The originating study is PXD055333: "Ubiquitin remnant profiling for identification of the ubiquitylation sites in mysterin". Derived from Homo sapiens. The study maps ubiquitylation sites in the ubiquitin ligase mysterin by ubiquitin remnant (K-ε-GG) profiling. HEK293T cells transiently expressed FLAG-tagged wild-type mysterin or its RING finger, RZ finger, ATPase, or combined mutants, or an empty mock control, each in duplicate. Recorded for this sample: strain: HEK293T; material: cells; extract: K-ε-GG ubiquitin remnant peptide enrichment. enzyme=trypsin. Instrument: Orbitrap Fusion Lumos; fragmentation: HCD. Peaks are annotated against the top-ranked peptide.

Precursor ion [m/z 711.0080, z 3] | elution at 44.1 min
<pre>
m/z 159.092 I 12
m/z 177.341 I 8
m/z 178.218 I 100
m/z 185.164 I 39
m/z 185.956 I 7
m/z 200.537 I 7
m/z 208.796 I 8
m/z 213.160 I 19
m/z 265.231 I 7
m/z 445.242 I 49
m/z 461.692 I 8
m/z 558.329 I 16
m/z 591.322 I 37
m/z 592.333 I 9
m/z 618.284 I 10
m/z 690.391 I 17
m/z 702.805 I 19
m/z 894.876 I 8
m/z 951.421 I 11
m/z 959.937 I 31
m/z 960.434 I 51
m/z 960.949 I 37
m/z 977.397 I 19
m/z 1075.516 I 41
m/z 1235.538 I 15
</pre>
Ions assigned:
960.43,y15 2+ M+1
185.16,a2
591.32,y4
959.94,y15 2+
213.16,b2
690.39,y5
951.42,y15-NH3 2+
894.88,y14-NH3 2+
Sequence: VILEEHSTC(+57.02)ENEVSK(+114.04)SR, tentative, 60%
Measured neutral mass: 2130.002 Da